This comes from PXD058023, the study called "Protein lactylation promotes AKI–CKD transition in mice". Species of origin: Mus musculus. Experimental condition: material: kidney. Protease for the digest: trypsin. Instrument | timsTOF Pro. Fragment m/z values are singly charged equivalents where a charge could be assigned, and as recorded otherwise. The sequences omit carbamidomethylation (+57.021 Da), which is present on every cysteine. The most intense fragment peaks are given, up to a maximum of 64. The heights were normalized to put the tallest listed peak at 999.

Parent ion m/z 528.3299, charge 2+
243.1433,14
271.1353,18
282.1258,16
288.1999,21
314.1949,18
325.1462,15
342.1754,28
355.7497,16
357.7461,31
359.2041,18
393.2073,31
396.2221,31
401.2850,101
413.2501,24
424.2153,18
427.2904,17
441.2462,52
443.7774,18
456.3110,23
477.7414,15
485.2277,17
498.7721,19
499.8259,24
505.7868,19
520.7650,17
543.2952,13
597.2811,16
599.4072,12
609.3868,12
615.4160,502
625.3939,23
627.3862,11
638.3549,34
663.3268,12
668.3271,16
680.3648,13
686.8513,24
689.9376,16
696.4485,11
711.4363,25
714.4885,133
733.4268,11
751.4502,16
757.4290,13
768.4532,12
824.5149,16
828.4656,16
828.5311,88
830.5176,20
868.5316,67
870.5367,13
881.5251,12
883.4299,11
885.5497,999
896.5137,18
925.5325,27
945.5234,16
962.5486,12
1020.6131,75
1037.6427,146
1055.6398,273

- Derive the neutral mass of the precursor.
  Computed: 1054.645 Da. Method: (m/z − 1.00728) × 2.

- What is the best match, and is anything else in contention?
  GIGNVK(hib)ILR
Match confidence: good

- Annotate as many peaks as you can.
  y7 = 885.5497, y4 = 615.4160, y5 = 714.4885, y3 = 401.2850, y6 = 828.5311, y7-NH3 = 868.5316, b5 = 441.2462, b6-NH3 = 638.3549, y5 2+ = 357.7461, b4 = 342.1754, a5 = 413.2501, y8 2+ = 499.8259, y2 = 288.1999, b5-NH3 = 424.2153, internal VK(hib)I = 427.2904, b4-NH3 = 325.1462, b7 = 768.4532

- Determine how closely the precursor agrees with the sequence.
  The calculated m/z is 528.3322, so the error is -4.4 ppm.